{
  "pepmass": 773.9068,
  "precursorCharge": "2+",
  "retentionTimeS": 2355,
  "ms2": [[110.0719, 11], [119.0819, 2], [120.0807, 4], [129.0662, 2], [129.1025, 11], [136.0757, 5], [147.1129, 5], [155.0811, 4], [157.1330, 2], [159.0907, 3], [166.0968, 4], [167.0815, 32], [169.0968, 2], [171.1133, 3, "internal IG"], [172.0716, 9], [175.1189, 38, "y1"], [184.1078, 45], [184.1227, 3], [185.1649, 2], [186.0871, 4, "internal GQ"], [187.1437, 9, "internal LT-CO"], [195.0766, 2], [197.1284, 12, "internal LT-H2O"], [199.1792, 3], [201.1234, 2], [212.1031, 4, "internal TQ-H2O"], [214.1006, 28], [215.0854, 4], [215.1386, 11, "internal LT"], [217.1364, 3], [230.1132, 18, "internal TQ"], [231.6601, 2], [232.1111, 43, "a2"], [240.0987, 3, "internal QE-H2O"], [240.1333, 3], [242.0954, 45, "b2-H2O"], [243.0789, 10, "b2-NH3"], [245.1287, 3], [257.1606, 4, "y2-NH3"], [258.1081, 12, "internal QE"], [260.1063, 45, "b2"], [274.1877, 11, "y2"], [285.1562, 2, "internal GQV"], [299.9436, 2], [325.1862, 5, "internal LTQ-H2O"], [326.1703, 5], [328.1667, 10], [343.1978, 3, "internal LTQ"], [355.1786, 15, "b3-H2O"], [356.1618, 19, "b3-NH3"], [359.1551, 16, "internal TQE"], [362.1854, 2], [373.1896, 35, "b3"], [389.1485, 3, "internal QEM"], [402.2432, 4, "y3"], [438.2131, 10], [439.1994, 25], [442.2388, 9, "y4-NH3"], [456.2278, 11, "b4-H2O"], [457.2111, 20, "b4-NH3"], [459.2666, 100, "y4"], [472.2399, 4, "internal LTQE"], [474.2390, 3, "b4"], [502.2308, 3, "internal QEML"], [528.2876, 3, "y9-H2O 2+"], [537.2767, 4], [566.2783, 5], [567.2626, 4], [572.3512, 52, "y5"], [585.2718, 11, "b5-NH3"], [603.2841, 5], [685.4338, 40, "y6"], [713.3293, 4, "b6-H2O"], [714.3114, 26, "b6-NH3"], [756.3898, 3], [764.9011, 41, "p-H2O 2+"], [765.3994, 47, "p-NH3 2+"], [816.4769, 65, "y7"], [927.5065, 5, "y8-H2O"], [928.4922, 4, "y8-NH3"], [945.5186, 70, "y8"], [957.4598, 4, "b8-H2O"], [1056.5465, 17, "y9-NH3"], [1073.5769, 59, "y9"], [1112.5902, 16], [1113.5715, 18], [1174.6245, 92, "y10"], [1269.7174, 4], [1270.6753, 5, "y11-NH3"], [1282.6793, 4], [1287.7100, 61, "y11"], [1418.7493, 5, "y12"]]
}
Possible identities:
1. QMLTQEMLIGQVR	almost certain
Modified residues: none | Monoisotopic mass: 1545.8007 Da | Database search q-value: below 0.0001 | Observed mass: 1545.799 Da | Order not shown by the fragments: none

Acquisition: Protein digestion was performed with trypsin. Instrument: Q Exactive.